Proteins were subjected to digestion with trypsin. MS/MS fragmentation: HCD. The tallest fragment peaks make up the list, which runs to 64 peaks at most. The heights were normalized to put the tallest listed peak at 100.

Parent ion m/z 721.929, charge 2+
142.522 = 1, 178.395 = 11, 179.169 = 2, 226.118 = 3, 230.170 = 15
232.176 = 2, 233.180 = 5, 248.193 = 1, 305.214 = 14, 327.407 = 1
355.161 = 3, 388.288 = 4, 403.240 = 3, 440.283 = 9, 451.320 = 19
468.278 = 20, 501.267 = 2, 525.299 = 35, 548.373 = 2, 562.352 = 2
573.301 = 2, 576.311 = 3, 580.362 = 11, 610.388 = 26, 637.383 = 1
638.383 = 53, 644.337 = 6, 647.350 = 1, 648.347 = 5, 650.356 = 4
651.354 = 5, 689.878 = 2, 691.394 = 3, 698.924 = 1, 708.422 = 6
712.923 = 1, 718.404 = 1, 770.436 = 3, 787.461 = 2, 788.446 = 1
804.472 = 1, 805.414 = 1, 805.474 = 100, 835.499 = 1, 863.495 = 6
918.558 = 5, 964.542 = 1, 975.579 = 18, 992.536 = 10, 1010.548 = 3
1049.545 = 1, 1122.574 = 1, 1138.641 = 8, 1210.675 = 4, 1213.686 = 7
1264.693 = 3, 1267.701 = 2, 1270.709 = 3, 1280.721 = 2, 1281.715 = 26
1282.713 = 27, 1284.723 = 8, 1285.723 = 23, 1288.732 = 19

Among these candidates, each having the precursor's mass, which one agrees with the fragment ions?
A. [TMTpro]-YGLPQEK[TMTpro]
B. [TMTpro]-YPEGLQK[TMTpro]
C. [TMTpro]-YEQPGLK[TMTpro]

Result: A, [TMTpro]-YGLPQEK[TMTpro].

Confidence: very high, 99%
Fragment matches:
226.12	int PQ
305.21	tag ion
355.16	int PQE
403.24	y4++
440.28	a1+
451.32	y1+
468.28	b1+
525.30	b2+
562.35	y2-H2O+
580.36	y2+
610.39	a3+
638.38	b3+
691.39	y3-NH3+
708.42	y3+
712.92	precursor-H2O++
787.46	y4-H2O+
788.45	y4-NH3+
805.47	y4+
835.50	a5+
863.50	b5+
918.56	y5+
964.54	a6+
975.58	y6+
992.54	b6+